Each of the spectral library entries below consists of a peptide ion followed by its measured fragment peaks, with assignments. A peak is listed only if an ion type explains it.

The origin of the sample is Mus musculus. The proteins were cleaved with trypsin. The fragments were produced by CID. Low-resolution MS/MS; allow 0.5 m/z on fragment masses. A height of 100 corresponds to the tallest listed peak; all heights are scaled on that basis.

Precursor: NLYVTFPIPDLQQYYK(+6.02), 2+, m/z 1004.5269
490.3 ... 7% "b4", 591.2 ... 5% "b5", 720.4 ... 20% "b6-H2O", 738.4 ... 15% "b6", 817.3 ... 4% "b7-H2O", 930.5 ... 6% "b8-H2O",
948.6 ... 7% "b8", 949.6 ... 5% "b8 iso1", 1060.6 ... 25% "y8", 1061.5 ... 5% "y8 iso1", 1270.7 ... 100% "y10", 1271.7 ... 51% "y10 iso1",
1273.9 ... 7% "b11", 1417.6 ... 12% "y11", 1518.8 ... 17% "y12", 1519.8 ... 8% "y12 iso1", 1617.8 ... 5% "y13", 1692.8 ... 8% "b14"
Match probability: 99%

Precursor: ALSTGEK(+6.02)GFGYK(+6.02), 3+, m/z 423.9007
157.1 ... 20% "a2", 185.2 ... 17% "b2", 412.1 ... 10% "y7-H2O^2+ or b5-H2O", 418.0 ... 16% "parent-H2O^3+", 499.7 ... 3% "y9^2+", 543.3 ... 100% "y10^2+",
599.8 ... 5% "y11^2+"
Match probability: 99%